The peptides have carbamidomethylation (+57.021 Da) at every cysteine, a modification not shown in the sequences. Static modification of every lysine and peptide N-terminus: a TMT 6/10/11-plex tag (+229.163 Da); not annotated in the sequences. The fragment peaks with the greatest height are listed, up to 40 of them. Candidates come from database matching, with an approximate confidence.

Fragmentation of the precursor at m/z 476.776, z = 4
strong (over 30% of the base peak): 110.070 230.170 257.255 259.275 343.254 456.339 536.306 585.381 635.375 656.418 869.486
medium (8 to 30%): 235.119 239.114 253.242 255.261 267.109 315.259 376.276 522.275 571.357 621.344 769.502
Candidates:
1. LIEAIHEPHVCK	firm, 99%
Monoisotopic mass: 1903.0755 Da; Bonds covered: 9 of 11; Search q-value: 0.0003; Neutral mass: 1903.075 Da; Stretches of unproven order: H6-E7, P8-H9
Peak identities: 376.276 -> y1, 536.306 -> y2, 635.375 -> y3, 869.486 -> y5, 343.254 -> b1, 456.339 -> b2, 585.381 -> b3, 656.418 -> b4, 769.502 -> b5, 315.259 -> a1, 235.119 -> int. PH, 239.114 -> int. HE-CO, 267.109 -> int. HE, 110.070 -> immonium H, 230.170 -> tag ion

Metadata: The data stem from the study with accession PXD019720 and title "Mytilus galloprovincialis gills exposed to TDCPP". The sample was taken from Mytilus galloprovincialis. Sample conditions: run type: fraction series; material: gills; mixed conditions: control, solvent control (acetone) and TDCPP 10 µg/L at 7 and 28 days; extract: high pH reversed-phase peptide fraction; fraction: fraction 4. The peptides result from digestion with trypsin. Instrument of acquisition: LTQ Orbitrap Elite.